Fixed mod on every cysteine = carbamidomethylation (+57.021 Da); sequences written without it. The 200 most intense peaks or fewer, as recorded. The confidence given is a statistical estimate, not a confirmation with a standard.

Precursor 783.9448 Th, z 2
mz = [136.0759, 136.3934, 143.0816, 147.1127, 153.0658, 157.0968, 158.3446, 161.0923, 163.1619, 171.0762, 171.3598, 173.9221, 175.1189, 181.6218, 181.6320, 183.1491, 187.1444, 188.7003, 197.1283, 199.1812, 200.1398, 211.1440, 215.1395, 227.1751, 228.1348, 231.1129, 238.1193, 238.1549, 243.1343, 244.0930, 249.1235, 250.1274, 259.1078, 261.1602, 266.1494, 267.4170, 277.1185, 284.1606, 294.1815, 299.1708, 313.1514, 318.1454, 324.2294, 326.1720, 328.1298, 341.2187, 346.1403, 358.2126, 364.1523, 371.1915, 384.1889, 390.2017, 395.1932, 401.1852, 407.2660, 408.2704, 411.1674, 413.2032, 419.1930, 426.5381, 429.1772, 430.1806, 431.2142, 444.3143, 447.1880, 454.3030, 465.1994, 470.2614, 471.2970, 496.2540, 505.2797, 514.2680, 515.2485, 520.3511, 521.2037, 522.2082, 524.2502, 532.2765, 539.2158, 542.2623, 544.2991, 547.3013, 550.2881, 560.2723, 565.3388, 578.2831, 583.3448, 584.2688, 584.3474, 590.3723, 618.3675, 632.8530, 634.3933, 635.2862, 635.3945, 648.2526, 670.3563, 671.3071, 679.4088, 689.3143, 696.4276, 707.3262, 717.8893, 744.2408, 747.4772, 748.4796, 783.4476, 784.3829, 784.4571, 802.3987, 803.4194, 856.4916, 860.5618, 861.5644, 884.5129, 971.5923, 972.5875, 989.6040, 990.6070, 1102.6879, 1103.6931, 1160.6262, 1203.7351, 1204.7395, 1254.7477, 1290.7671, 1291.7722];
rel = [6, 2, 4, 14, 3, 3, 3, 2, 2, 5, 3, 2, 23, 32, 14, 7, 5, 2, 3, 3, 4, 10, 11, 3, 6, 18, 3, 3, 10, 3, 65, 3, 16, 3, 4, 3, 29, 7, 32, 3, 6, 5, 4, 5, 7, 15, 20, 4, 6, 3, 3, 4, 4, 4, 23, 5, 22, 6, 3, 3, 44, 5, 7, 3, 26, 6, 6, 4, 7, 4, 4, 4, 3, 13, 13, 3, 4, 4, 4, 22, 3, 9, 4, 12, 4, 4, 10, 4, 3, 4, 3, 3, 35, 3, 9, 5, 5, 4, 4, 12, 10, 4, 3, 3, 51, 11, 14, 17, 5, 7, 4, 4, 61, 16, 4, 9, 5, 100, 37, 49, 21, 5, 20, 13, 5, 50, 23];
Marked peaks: y1 +K 147.1127; y2 +F 294.1815; y3 +L 407.2660; y4 +I 520.3511; y5 +N 634.3933; y6 +L 747.4772; y7 +L 860.5618; y8 +E 989.6040; y9 +L 1102.6879; y10 +T 1203.7351; y11 +S 1290.7671; b2 +EF 277.1185; b3 +S 364.1523; b4 +T 465.1994; b5 +L 578.2831; b6 +E 707.3262; b10 1160.6262; y8-H2O 971.5923; b2-H2O 259.1078; b3-H2O 346.1403; b4-H2O 447.1880; b5-H2O 560.2723; b6-H2O 689.3143; b7-H2O 802.3987; a2 249.1235; a5 550.2881; int. TL-CO 187.1444; int. TL-H2O 197.1283; int. LL-CO 199.1812; int. LN-CO 200.1398; int. TL 215.1395; int. LL 227.1751; int. LN 228.1348; int. LE 243.1343; int. LF 261.1602; int. LLN 341.2187; int. STLE 431.2142; int. LLNI 454.3030; int. ELLN 470.2614; a2 isotope 250.1274; y3 isotope 408.2704; y5 isotope 635.3945; y6 isotope 748.4796; y7 isotope 861.5644; y8-H2O isotope 972.5875; y8 isotope 990.6070; y9 isotope 1103.6931; y10 isotope 1204.7395; y11 isotope 1291.7722
Peptide: EFSTLELLNILFK
Confidence in the match: 0.99
Alternative assignments: none close
Modifications: none | Elemental formula: C75H119N15O21 | Explained intensity: 64% | Backbone bonds with an ion: 11 of 12 | Precursor neutral mass: 1565.875 Da | Stretches of unproven order: E1-F2

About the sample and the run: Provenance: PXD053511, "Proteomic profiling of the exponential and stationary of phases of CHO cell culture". Taxon: Cricetulus griseus. Sample details: strain: CHO-K1GS (non-antibody producing); material: cell pellet; medium: CD FortiCHO with 4 mM L-glutamine; treatment: cycloheximide before harvest; dose: 100 µg/ml for 5 min; time: 96 h (exponential phase). Enzymatic digestion was performed using trypsin. MS/MS on Orbitrap Eclipse, fragmentation by HCD.